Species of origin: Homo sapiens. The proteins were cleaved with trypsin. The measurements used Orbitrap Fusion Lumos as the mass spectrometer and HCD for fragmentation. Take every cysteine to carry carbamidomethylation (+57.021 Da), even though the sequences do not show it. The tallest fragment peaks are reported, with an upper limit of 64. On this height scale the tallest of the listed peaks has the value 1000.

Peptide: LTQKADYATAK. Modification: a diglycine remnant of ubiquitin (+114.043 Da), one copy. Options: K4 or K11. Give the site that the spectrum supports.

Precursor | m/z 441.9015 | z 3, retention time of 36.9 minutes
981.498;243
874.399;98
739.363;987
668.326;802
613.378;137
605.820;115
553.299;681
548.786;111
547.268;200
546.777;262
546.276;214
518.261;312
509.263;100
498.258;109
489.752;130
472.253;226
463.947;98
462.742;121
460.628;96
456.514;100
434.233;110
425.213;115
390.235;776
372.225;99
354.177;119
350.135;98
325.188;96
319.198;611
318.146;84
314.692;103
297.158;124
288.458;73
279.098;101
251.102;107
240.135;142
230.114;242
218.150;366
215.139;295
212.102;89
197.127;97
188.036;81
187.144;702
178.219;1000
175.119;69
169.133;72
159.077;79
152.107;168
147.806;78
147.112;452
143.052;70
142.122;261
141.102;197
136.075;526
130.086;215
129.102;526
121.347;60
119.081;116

So it is K4: LTQK(gg)ADYATAK. y4 at 390.235, y6 at 668.326 and y7 at 739.363 will fit K4 but will not fit K11.

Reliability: 0.99
What each peak is: 129.102 y1-H2O, 130.086 y1-NH3, 136.075 Y immonium, 147.112 y1, 187.144 a2, 197.127 b2-H2O, 212.102 int(TQ-H2O), 215.139 b2, 218.150 y2, 230.114 int(TQ), 251.102 int(DY-CO), 279.098 int(DY), 319.198 y3, 325.188 b3-H2O, 350.135 int(ADY), 372.225 y4-H2O, 390.235 y4, 472.253 int(TQK(gg)), 546.276 y9-H2O++, 546.777 y9-H2O++ iso1, 553.299 y5, 668.326 y6, 739.363 y7, 981.498 y8